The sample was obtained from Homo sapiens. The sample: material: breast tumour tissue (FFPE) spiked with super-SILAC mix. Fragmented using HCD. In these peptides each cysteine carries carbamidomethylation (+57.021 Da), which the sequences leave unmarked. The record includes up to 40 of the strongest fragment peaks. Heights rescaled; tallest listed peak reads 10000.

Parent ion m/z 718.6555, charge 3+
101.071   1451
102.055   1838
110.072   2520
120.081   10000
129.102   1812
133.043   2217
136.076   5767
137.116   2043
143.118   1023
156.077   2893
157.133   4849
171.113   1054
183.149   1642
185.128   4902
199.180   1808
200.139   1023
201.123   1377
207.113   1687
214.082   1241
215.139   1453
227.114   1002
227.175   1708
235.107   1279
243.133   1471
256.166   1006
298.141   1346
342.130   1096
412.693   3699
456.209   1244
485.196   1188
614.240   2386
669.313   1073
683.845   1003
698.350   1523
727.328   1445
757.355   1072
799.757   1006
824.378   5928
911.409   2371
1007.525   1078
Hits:
1) ALASNTSFFSGCSPIEEEAH, very likely, 90%
Elemental formula: C92H136N24O34S
Monoisotopic mass: 2152.9371 Da
Fragment annotation:
* 120.081 = immonium F
* 824.378 = y(7)
* 185.128 = b(2)
* 157.133 = a(2)
* 412.693 = y(7)^2
* 156.077 = y(1)
* 110.072 = immonium H
* 614.240 = y(5)
* 911.409 = y(8)
* 133.043 = immonium C(cam)
* 102.055 = immonium E
* 207.113 = int SF-CO
* 243.133 = int IE
* 215.139 = int IE-CO
* 727.328 = y(6)
* 235.107 = int SF
* 456.209 = y(8)^2
* 485.196 = y(4)
* 669.313 = int PIEEEA
* 256.166 = b(3)
* 227.114 = y(2)